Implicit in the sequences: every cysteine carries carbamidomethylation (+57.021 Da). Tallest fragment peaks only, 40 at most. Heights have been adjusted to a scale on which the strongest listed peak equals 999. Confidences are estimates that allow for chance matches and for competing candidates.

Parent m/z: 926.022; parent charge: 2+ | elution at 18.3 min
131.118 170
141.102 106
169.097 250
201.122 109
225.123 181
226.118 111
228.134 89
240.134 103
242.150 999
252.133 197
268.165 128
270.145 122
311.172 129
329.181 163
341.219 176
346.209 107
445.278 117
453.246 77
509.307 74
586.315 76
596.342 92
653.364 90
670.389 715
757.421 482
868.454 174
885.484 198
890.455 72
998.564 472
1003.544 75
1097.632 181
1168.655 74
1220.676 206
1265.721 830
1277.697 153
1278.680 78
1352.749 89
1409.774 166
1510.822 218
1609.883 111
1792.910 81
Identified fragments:
m/z 141.102: internal PA-CO
m/z 169.097: internal PA
m/z 201.122: y2-NH3+
m/z 225.123: b2-NH3+
m/z 226.118: internal PQ
m/z 228.134: internal QV
m/z 242.150: b2+
m/z 268.165: internal PAV
m/z 329.181: y3-NH3+
m/z 341.219: b3+
m/z 346.209: y3+
m/z 445.278: y4+
m/z 453.246: internal PQVQ
m/z 509.307: internal PAVLQ
m/z 586.315: b6+
m/z 596.342: internal PAVLQS
m/z 653.364: y6-NH3+
m/z 670.389: y6+
m/z 757.421: y7+
m/z 868.454: y8-NH3+
m/z 885.484: y8+
m/z 998.564: y9+
m/z 1097.632: y10+
m/z 1265.721: y12+
m/z 1352.749: y13+
m/z 1409.774: y14+
m/z 1510.822: y15+
m/z 1609.883: y16+
Call: IQVTGSPAVLQSPQVQAK
Probability correct: 0.99
Other possibilities: n/a
Modifications: none; Chemical formula: C81H139N23O26; Calculated mass: 1850.0262 Da; Intensity explained: 82%; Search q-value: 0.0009

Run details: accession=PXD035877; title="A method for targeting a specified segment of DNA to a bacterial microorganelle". Sample species: Escherichia coli. The sample: strain: JW0336 (Keio collection, lacI deletion); material: affinity-purified Pdu microcompartments; treatment: L-arabinose induction; dose: 0.4% L-arabinose; time: 1 h induction; medium: M9 minimal medium with 0.2% glucose; extract: SDS-PAGE gel band tryptic digest; method: nanoLC C18, solariX XR FT-ICR, HCD MS/MS. For digestion, trypsin was used. The method of fragmentation was HCD.